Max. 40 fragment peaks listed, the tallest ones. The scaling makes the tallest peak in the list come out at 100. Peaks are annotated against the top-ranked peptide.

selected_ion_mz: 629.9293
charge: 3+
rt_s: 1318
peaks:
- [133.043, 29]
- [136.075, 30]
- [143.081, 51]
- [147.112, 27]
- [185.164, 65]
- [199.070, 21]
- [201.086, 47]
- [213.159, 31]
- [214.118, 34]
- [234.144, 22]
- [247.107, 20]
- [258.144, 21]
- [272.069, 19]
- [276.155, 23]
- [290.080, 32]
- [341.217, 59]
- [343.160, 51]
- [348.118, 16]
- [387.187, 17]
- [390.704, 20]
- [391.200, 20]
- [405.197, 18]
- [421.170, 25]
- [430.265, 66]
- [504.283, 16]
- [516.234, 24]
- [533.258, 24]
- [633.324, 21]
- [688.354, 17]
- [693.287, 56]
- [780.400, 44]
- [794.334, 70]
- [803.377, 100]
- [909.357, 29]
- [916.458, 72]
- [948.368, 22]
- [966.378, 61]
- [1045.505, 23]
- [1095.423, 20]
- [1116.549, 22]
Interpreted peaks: 147.11 -> y1 +K | 276.16 -> y2 +E | 405.20 -> y3 +E | 533.26 -> y4 +Q | 693.29 -> y5 +C[+57.0215] | 794.33 -> y6 +T | 909.36 -> y7 +D | 966.38 -> y8 +G | 1095.42 -> y9 +E | 213.16 -> b2 +IV | 341.22 -> b3 +Q | 504.28 -> b4 +Y | 633.32 -> b5 +E | 258.14 -> y2-H2O | 387.19 -> y3-H2O | 948.37 -> y8-H2O | 185.16 -> a2 | 272.07 -> internal-EC[+57.0215]-H2O | 290.08 -> internal-EC[+57.0215] | 421.17 -> internal-QYE | 133.04 -> imm C(cam) | 136.08 -> imm Y
Proposed sequence: IVQYEC[+57.0215]EGDTC[+57.0215]QEEK [very strong, 99%]
Monoisotopic mass: 1886.7662 Da
Mass error: -0.1 ppm
Explained intensity: 52%
Bonds covered: 13 of 14
From protein: BRCA1-associated protein (BRAP, Q7Z569)
Species: Homo sapiens
Measured neutral mass: 1886.766 Da
Order taken from the database: I1-V2

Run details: Biological source: Homo sapiens. The digestion used trypsin. Fragmentation | HCD.